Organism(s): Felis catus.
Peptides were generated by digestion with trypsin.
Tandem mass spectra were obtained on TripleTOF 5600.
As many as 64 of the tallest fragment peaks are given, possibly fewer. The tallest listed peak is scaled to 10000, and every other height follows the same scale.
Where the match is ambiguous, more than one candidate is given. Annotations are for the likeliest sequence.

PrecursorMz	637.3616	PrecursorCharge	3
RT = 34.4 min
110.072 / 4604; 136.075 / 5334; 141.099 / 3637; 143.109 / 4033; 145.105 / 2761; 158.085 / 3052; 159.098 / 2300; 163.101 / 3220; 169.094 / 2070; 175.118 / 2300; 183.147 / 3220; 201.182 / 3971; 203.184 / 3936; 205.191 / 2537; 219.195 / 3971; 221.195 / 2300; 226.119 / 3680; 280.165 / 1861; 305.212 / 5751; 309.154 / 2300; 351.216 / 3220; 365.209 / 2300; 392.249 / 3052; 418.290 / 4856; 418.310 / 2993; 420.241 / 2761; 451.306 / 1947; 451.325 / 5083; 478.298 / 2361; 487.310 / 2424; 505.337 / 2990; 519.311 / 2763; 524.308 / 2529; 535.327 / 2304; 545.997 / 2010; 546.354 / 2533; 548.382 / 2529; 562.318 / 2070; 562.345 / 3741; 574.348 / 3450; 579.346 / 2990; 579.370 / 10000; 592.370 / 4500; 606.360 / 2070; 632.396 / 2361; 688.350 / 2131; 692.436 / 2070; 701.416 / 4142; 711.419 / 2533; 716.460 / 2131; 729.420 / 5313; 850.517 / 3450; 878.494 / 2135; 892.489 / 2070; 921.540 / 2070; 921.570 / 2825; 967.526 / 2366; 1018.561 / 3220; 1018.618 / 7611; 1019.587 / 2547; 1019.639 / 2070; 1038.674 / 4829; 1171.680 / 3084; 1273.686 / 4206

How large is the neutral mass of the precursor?
Take the m/z, subtract 1.00728, multiply what remains by 3, and you get 1909.063 Da.

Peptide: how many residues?
It contains 15 residues.

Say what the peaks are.
- 175.118: y1
- 579.370: y5
- 692.436: y6
- 850.517: y8
- 921.540: y9
- 1018.618: y10
- 418.290: b1
- 505.337: b2
- 592.370: b3
- 729.420: b4
- 365.209: b4^2+
- 892.489: b5
- 562.345: y5-17
- 487.310: b2-18
- 574.348: b3-18
- 711.419: b4-18
- 110.072: imm H
- 136.075: imm Y
- 305.212: tag ion

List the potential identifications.
[iTRAQ8plex]-LSSHYPAASLPPLPR
Estimated probability: 99%

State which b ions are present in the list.
b1, b2, b3, b4 and b5.

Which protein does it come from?
PX domain-containing protein (HS1BP3, A0ABI7X2Y6), residues 81 to 95.